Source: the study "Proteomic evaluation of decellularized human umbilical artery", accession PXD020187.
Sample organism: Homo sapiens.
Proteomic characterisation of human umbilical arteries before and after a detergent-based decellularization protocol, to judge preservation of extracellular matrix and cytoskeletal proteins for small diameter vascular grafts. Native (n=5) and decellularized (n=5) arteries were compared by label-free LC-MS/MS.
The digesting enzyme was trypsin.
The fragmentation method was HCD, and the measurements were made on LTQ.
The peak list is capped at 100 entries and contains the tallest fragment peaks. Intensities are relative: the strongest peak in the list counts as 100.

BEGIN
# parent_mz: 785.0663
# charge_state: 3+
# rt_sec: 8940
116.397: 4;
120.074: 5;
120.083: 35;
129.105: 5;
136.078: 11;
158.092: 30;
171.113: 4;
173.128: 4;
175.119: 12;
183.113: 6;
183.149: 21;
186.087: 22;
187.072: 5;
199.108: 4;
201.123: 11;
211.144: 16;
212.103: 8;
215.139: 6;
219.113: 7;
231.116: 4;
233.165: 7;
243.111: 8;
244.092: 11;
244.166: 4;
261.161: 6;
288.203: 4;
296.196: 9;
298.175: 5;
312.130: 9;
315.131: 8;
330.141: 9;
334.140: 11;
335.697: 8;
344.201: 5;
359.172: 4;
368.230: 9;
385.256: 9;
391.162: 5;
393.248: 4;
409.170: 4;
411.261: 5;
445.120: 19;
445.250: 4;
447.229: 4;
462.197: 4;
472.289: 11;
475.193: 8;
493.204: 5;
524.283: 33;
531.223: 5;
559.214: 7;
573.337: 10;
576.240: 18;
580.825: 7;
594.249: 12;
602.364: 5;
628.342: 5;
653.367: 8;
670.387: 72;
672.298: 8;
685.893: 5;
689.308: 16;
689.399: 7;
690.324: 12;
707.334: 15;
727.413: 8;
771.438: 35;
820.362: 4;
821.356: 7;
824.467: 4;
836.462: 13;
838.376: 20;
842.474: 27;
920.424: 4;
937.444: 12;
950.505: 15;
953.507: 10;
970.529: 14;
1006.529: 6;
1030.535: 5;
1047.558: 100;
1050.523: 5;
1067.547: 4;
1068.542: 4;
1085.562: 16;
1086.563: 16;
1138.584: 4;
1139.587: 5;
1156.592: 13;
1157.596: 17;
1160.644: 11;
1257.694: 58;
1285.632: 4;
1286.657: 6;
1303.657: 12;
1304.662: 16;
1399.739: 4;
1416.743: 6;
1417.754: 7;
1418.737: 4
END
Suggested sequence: [+57.0215]-GAGSYTIMVLFADQATPTSPIR - 70%; alternatively something unlisted - 30%
Matched peaks: y6 670.39 | y7 771.44 | imm F 120.08 | a2 158.09 | y8 842.47 | b2 186.09 | int(PI-CO) 183.15 | b8 838.38 | b6-H2O 576.24 | y11 13C 1157.60 | y10 13C 1086.56 | int(PI) 211.14 | y10 1085.56 | y12 13C 1304.66 | b7 707.33 | y9 970.53 | y11 1156.59 | b6 594.25 | b9 937.44 | y1 175.12 | y12 1303.66 | int(FAD) 334.14 | y4 472.29 | imm Y 136.08 | int(DQ) 244.09 | y9-NH3 953.51 | y5 573.34 | y3 385.26 | b4 330.14 | y3-NH3 368.23 | b4-H2O 312.13 | b3 243.11 | y6^2+ 335.70 | y6-NH3 653.37 | b5-H2O 475.19 | int(ADQ) 315.13 | int(FA) 219.11 | y13 13C 1417.75 | int(LF-CO) 233.17 | int(TI) 215.14 | y13 1416.74 | int(LF) 261.16 | int(IMV) 344.20 | b5 493.20 | y11-H2O 13C 1139.59 | b10 1050.52 | int(AD) 187.07 | int(SPI) 298.18 | int(TP) 199.11 | int(MV) 231.12 | y10-NH3 1068.54 | int(TP-CO) 171.11 | b8-H2O 820.36 | y8-H2O 824.47 | int(TIMV) 445.25 | int(GSYT) 409.17 | y11-H2O 1138.58 | y13-NH3 1399.74 | int(FADQ) 462.20 | y10-H2O 1067.55 | y2 288.20